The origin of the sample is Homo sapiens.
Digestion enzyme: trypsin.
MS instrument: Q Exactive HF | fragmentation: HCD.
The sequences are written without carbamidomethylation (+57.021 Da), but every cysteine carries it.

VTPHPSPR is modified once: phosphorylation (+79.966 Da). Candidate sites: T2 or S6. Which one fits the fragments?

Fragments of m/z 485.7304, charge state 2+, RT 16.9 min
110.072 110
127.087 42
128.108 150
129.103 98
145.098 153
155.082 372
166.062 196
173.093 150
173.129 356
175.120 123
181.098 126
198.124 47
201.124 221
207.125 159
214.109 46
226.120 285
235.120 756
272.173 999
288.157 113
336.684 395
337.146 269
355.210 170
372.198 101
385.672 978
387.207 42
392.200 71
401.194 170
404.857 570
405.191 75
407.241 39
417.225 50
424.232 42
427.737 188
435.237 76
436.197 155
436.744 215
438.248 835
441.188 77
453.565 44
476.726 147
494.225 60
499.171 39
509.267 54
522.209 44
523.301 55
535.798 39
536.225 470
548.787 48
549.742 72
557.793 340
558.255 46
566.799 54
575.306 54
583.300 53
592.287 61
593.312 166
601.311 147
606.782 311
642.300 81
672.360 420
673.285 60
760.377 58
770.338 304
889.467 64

So it is S6: VTPHPS(ph)PR. The signal assigned to y6(2+) at 385.672, y4 at 536.225 and y6 at 770.338 is compatible with S6 and not with T2.

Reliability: 0.99
Fragment annotation:
110.072 immonium H
173.129 a2
175.120 y1
201.124 b2
207.125 int(PH-CO)
235.120 int(PH)
272.173 y2
288.157 y5-H3PO4(2+)
336.684 y6-H3PO4(2+)
337.146 y5(2+)
385.672 y6(2+)
387.207 y7-H3PO4(2+)
407.241 a4
417.225 b4-H2O
435.237 b4
436.197 y7(2+)
436.744 parent-H3PO4(2+)
438.248 y4-H3PO4
476.726 parent-H2O(2+)
499.171 int(PHPS(ph))
536.225 y4
575.306 y5-H3PO4
601.311 b6-H3PO4
672.360 y6-H3PO4
673.285 y5
770.338 y6